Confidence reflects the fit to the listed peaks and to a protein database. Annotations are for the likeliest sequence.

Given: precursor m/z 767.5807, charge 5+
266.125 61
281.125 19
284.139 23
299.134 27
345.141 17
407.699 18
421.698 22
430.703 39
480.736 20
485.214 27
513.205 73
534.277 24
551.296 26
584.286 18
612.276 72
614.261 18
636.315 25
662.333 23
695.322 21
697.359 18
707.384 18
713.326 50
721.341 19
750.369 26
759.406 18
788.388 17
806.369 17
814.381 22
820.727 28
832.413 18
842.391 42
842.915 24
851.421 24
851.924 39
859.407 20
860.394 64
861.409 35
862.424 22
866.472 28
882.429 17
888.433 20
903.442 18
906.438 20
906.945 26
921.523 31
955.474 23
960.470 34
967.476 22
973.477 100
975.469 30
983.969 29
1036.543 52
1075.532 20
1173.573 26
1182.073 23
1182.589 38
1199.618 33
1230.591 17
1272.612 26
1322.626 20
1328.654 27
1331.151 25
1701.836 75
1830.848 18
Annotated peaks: 1701.836 is y14; 513.205 is internal-PDYH; 612.276 is internal-PDYHV; 1036.543 is y9; 713.326 is b6; 851.924 is y14²⁺ isotope; 1182.589 is y10-NH3; 1199.618 is y10; 921.523 is y8; 975.469 is y16-NH3²⁺; 983.969 is y16²⁺; 485.214 is internal-SNPW; 299.134 is internal-PSN; 1328.654 is y11; 1173.573 is b10; 551.296 is y5; 906.945 is y15-NH3²⁺; 1331.151 is y22²⁺; 534.277 is y5-NH3; 842.915 is y14-NH3²⁺; 851.421 is y14²⁺; 1182.073 is y19²⁺; 695.322 is b6-H2O; 906.438 is y15-H2O²⁺; 1322.626 is y22-NH3²⁺; 281.125 is internal-PSN-H2O; 707.384 is y6; 788.388 is y19³⁺; 1230.591 is y20-NH3²⁺
First choice: VTPDYHVTFLPSNPWIHQPFEEYDTLRPHNLA [0.90]
Modified residues: none | Elemental formula: C179H253N45O50 | Calculated monoisotopic mass: 3832.8638 Da | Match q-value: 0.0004 | Source protein: Phosphoribosyltransferase (PRTase) (Rmet_2095, Q1LLK2) | Cleavage: one end was not made by the enzyme

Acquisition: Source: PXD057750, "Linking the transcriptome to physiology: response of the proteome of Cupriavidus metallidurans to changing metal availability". This sample is of Cupriavidus metallidurans CH34 origin. Sample details: medium: Tris-buffered mineral salt medium with sodium gluconate. enzyme=trypsin. Recorded with HCD fragmentation (instrument: Orbitrap Exploris 480).